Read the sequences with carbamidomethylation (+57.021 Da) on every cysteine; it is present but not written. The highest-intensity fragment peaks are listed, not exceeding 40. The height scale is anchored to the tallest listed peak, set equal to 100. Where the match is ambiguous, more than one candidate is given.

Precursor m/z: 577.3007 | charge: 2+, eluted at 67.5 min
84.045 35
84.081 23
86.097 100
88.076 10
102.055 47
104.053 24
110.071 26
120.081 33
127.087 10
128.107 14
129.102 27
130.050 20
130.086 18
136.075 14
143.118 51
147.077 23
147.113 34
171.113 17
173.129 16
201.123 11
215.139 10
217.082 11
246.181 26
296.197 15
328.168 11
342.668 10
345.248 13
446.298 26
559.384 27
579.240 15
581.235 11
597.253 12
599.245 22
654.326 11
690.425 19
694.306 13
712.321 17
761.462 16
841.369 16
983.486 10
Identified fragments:
m/z 86.097: immonium L/I
m/z 143.118: a2
m/z 147.113: y1
m/z 120.081: immonium F
m/z 129.102: y1-H2O
m/z 84.081: immonium K-NH3
m/z 130.086: y1-NH3
m/z 171.113: b2
m/z 654.326: y5
m/z 983.486: y8
Assignment: AVDTICSFLK
Match probability: 90%
Elemental formula: C51H84N12O16S
Precursor error: +1.7 ppm
Intensity explained: 38%
Bonds covered: 3 of 9
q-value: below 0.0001
Protein: 2'-5'-oligoadenylate synthase 3 (OAS3, Q9Y6K5)
Location: 776-785
Observed mass: 1152.587 Da
Further peaks fit a co-eluting peptide: SETHGSLEEAMLTVVK [z=3] - b2 217.082, y2 246.181, y3 345.248, y4 446.298, y5 559.384, b6 599.245, y6 690.425, b7 712.321, y7 761.462, b8 841.369

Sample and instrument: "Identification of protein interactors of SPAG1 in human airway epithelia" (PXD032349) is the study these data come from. Sample origin: Homo sapiens. The peptides result from digestion with trypsin. Peptides were fragmented with HCD and the spectra were recorded on Q Exactive HF.